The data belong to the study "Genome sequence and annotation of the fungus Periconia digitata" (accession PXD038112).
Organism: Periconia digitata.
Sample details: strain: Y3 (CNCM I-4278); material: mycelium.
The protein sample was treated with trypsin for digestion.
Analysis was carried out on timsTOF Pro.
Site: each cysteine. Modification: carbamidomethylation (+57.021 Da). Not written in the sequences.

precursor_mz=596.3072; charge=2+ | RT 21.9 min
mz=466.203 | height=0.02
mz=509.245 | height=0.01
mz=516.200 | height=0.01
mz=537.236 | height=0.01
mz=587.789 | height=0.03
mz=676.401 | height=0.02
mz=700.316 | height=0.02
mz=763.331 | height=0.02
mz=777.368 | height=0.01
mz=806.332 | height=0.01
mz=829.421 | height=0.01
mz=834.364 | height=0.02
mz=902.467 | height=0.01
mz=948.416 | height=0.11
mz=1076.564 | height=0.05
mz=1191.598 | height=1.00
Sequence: DRDEALVAFR
Confidence: fairly high
Modifications: none | Elemental formula: C51H82N16O17 | Monoisotopic mass: 1190.6044 Da | Error: -3.8 ppm | Backbone bonds with an ion: 4 of 9 | From protein: Enoyl-CoA hydratase (PDIGIT_LOCUS11922, A0A9W4UR17) | Residues: 279-288 | Protein's organism: Periconia digitata | Precursor neutral mass: 1190.600 Da | Residues the ladder does not order: R2-E4, A5-L6, V7-F9
Annotation: [(509.245, "b9^2+"), (516.200, "b4"), (587.789, "precursor-NH3^2+"), (676.401, "y6"), (700.316, "b6"), (902.467, "y8-H2O"), (1076.564, "y9"), (1191.598, "precursor")]